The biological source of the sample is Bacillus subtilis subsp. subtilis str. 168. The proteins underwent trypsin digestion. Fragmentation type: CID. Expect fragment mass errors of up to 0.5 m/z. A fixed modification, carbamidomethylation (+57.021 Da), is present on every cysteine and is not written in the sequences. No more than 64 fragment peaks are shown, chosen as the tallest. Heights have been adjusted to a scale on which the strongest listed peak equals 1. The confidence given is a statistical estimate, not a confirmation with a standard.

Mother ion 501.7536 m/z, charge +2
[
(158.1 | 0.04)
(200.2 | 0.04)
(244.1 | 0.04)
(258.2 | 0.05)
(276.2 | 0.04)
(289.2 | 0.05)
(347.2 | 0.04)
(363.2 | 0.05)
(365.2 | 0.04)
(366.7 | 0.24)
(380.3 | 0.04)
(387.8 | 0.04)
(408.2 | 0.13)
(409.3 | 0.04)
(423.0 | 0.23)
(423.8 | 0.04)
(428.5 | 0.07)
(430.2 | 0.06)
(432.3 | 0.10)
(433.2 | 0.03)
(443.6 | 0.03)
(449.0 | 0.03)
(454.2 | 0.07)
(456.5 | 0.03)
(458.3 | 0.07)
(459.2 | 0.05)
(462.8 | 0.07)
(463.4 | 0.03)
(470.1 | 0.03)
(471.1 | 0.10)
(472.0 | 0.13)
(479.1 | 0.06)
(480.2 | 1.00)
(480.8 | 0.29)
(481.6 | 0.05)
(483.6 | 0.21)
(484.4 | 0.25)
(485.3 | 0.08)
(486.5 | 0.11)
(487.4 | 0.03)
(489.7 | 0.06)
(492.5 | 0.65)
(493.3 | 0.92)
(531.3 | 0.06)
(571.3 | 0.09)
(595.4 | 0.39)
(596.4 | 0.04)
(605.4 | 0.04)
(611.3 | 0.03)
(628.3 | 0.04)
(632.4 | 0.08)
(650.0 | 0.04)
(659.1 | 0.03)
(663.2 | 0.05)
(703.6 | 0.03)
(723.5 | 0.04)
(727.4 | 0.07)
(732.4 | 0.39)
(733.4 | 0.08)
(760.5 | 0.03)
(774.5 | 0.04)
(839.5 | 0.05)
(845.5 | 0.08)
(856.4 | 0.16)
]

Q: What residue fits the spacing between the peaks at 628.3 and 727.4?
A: Spacing 99.1 -> valine (V), residue mass 99.1.

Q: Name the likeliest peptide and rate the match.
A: [+43.0058]-NLHYGVEK
Reliability: 0.85
Next best: none in contention

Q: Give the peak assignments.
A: 492.5 (prec-H2O(2+)), 732.4 (y6), 595.4 (y5), 366.7 (y6(2+)), 856.4 (b7), 408.2 (b3), 432.3 (y4), 571.3 (b4), 845.5 (y7), 733.4 (y6 iso1), 727.4 (b6), 258.2 (y2-H2O), 276.2 (y2), 628.3 (b5), 380.3 (a3), 596.4 (y5 iso1), 158.1 (b1), 409.3 (b3 iso1), 611.3 (b5-NH3), 433.2 (y4 iso1)

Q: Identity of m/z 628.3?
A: m/z 628.3 is identified as b5, representing the first 5 residues (NLHYG), charge 1+.

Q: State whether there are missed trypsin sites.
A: There are none.

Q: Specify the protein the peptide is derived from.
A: Ferredoxin--NADP reductase 1 (ycgT, O31475), residues 142 to 149.